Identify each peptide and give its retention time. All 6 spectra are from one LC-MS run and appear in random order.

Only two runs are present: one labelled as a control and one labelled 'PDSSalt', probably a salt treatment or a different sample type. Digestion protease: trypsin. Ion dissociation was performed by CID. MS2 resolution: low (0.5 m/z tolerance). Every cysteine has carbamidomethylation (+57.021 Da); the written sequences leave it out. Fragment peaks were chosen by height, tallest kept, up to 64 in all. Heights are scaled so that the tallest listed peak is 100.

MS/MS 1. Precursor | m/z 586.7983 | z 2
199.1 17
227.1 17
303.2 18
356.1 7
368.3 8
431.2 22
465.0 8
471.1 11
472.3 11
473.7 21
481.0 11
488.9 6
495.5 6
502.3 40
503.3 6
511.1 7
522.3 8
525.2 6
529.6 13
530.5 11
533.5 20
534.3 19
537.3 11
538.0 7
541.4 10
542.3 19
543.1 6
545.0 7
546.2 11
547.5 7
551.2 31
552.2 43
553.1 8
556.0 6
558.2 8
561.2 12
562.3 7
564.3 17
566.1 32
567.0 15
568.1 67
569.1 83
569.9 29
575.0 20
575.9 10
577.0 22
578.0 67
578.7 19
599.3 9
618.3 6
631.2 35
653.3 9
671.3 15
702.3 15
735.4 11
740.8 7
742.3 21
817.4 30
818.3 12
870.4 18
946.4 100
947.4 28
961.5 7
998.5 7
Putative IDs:
1. LIEDAEAQQR [99%]
Peak identities: 199.1 -> a2; 227.1 -> b2; 303.2 -> y2; 356.1 -> b3; 431.2 -> y3; 473.7 -> y8^2; 502.3 -> y4; 503.3 -> y4 M+1; 525.2 -> b5-NH3; 542.3 -> b5; 543.1 -> b5 M+1; 578.0 -> prec-H2O^2; 631.2 -> y5; 653.3 -> b6-H2O; 671.3 -> b6; 702.3 -> y6; 742.3 -> b7; 817.4 -> y7; 818.3 -> y7 M+1; 870.4 -> b8; 946.4 -> y8; 947.4 -> y8 M+1; 998.5 -> b9
tR = 25.4 min

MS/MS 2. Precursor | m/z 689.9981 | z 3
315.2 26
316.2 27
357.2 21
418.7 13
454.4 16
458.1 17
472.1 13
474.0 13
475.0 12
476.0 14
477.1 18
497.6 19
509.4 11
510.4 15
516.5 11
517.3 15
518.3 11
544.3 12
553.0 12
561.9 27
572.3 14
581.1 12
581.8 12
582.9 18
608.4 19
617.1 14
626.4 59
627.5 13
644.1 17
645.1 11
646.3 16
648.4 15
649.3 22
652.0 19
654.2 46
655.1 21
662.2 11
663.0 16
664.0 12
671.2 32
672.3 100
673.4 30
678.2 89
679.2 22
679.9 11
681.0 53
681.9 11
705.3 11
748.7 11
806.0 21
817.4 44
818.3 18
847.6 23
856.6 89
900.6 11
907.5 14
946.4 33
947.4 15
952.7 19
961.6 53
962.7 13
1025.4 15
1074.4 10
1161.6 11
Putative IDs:
1. IHSQIQEASQEEDDTPLK [99%]
Peak identities: 357.2 -> y3; 418.7 -> b7^2; 454.4 -> b8^2; 458.1 -> y4; 561.9 -> b10^2; 617.1 -> y11^2; 626.4 -> b11^2; 681.0 -> y12^2; 748.7 -> b13^2; 806.0 -> b14^2; 817.4 -> y7; 818.3 -> y7 M+1; 856.6 -> b15^2; 907.5 -> b8; 946.4 -> y8; 947.4 -> y8 M+1; 961.6 -> b17^2; 1074.4 -> y9; 1161.6 -> y10
tR = 36.2 min

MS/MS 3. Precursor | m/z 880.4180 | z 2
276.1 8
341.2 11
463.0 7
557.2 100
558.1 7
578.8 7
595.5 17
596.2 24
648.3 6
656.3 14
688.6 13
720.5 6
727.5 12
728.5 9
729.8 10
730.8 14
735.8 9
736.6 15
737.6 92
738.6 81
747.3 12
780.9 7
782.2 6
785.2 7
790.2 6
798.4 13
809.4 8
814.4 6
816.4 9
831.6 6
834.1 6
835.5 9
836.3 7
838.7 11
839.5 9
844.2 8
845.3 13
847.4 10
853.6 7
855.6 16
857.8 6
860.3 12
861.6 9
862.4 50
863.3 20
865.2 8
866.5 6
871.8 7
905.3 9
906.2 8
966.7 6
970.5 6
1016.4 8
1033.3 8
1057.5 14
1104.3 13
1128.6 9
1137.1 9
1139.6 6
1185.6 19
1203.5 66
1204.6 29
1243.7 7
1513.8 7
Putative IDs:
1. VM[Oxidation]GAAADASDGAAVPANAGK [99%]
Peak identities: 276.1 -> a3; 557.2 -> y6; 558.1 -> y6 M+1; 656.3 -> y7; 727.5 -> y8; 790.2 -> b9; 798.4 -> y9; 855.6 -> y10; 905.3 -> b10; 970.5 -> y11; 1033.3 -> b12; 1057.5 -> y12; 1104.3 -> b13; 1128.6 -> y13; 1185.6 -> b14-H2O; 1203.5 -> b14; 1204.6 -> b14 M+1; 1243.7 -> y14; 1513.8 -> y18
tR = 29.7 min

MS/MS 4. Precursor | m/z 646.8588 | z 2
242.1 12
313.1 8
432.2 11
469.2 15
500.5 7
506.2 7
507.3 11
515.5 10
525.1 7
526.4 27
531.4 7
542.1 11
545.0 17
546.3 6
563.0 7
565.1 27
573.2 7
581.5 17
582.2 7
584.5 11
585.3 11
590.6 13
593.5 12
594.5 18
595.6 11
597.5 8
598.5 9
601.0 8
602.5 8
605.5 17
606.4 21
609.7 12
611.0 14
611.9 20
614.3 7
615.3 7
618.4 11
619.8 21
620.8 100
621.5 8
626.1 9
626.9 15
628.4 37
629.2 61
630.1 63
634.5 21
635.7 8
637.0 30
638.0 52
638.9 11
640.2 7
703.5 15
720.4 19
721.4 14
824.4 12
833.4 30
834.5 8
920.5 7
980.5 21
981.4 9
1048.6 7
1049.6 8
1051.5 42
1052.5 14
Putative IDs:
1. IQAFLNHPAGPK [99%]
Peak identities: 242.1 -> b2; 313.1 -> b3; 432.2 -> a4; 469.2 -> y5; 526.4 -> y10^2; 573.2 -> b5; 606.4 -> y6; 638.0 -> prec-H2O^2; 720.4 -> y7; 824.4 -> b7; 833.4 -> y8; 834.5 -> y8 M+1; 980.5 -> y9; 981.4 -> y9 M+1; 1049.6 -> b10; 1051.5 -> y10; 1052.5 -> y10 M+1
tR = 31.6 min

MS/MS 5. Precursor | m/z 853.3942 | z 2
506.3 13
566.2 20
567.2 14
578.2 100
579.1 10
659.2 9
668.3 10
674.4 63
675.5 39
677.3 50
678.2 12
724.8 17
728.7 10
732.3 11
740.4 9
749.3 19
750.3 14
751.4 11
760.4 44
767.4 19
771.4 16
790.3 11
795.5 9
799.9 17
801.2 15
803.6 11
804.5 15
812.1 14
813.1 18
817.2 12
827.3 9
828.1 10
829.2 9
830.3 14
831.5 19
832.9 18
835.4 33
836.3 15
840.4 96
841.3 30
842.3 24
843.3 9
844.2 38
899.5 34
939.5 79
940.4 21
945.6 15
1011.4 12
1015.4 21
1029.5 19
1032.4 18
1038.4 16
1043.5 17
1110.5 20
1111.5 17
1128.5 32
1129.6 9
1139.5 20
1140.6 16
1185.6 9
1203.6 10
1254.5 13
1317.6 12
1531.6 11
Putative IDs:
1. SVAMNCGSGPAPATMVR [98%]
Peak identities: 506.3 -> y4; 674.4 -> y6; 724.8 -> y14^2; 760.4 -> y15^2; 790.3 -> b8-NH3; 844.2 -> prec-H2O^2; 899.5 -> y9; 1015.4 -> b11-NH3; 1032.4 -> b11; 1043.5 -> y11; 1185.6 -> y12-H2O; 1203.6 -> y12; 1317.6 -> y13; 1531.6 -> b16
tR = 40.4 min

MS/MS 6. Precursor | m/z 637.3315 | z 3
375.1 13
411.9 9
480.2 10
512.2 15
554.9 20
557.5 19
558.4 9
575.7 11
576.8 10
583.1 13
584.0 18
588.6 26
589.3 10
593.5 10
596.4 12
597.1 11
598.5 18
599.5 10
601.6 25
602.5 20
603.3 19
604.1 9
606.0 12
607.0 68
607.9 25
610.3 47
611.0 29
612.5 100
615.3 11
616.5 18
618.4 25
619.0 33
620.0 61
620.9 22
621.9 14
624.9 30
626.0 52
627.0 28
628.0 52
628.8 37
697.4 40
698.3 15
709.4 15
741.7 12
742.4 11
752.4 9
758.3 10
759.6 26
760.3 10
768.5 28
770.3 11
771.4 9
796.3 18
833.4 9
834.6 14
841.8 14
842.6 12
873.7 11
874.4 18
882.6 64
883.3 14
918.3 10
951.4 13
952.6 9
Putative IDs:
1. INSLPLAIEYVANHPMAG [99%]
Peak identities: 375.1 -> y4; 480.2 -> y9^2; 512.2 -> y5; 607.0 -> b11^2; 626.0 -> y6; 627.0 -> y6 M+1; 697.4 -> y7; 698.3 -> y7 M+1; 709.4 -> b7; 741.7 -> y14^2; 768.5 -> b14^2; 796.3 -> y8; 841.8 -> y16^2; 882.6 -> b16^2; 951.4 -> b9; 952.6 -> b9 M+1
tR = 77.4 min